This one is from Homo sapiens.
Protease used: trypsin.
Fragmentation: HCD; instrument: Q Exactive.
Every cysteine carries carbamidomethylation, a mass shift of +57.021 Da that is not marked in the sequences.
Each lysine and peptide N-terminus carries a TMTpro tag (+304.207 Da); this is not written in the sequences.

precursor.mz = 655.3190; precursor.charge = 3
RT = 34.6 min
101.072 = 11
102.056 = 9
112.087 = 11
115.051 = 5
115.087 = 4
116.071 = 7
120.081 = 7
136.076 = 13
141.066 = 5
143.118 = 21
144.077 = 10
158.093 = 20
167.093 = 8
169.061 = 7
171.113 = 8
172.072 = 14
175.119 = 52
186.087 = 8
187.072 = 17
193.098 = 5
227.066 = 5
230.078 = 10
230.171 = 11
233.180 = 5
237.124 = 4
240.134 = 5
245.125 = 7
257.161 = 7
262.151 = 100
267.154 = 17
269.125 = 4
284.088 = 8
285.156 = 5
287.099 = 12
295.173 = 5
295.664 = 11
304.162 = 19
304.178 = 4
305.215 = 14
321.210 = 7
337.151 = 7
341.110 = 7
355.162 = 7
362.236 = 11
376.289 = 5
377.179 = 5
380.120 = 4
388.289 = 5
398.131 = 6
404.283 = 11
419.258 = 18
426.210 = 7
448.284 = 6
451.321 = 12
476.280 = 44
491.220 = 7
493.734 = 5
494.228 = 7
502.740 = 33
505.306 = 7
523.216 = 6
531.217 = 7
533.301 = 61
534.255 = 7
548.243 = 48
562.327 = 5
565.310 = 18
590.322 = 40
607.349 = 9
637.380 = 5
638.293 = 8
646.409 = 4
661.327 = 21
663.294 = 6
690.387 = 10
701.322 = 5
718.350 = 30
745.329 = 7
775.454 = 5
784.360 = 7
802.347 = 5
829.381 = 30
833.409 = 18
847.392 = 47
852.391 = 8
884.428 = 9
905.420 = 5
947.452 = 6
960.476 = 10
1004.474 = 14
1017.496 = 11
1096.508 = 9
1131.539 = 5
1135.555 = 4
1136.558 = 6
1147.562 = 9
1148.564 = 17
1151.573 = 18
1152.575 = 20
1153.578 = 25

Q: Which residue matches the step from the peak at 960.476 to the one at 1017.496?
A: A difference of 57.020 is observed; it matches glycine (G), residue mass 57.021.

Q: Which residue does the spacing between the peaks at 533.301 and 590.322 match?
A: The spacing comes out at 57.021. That corresponds to glycine (G), residue mass 57.021.

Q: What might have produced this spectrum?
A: GGGGGQDNGLEGLGNDSR [confident, 99%]

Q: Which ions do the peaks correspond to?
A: 101.072 -> immonium Q, 102.056 -> immonium E, 112.087 -> immonium R-NH3, 115.051 -> internal-GG, 143.118 -> internal-GL-CO, 144.077 -> internal-NG-CO, 158.093 -> y1-NH3+, 169.061 -> internal-EG-H2O, 171.113 -> internal-GL, 172.072 -> internal-NG, 175.119 -> y1+, 186.087 -> internal-GQ, 187.072 -> internal-EG, 230.078 -> internal-DN, 245.125 -> y2-NH3+, 262.151 -> y2+, 285.156 -> internal-NGL, 287.099 -> internal-DNG, 305.215 -> cleaved tag, 362.236 -> b1+, 377.179 -> y3+, 419.258 -> b2+, 448.284 -> a3+, 476.280 -> b3+, 491.220 -> y4+, 505.306 -> a4+, 531.217 -> y5-NH3+, 533.301 -> b4+, 548.243 -> y5+, 562.327 -> a5+, 590.322 -> b5+, 661.327 -> y6+, 701.322 -> y7-NH3+, 718.350 -> y7+, 829.381 -> y8-H2O+, 833.409 -> b7+, 847.392 -> y8+, 947.452 -> b8+, 960.476 -> y9+, 1004.474 -> b9+, 1017.496 -> y10+, 1131.539 -> y11+

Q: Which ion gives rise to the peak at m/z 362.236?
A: m/z 362.236 is assigned as b1+, that is, the first residue (G), charge 1+.

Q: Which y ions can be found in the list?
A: y1, y2, y3, y4, y5, y6, y7, y8, y9, y10 and y11.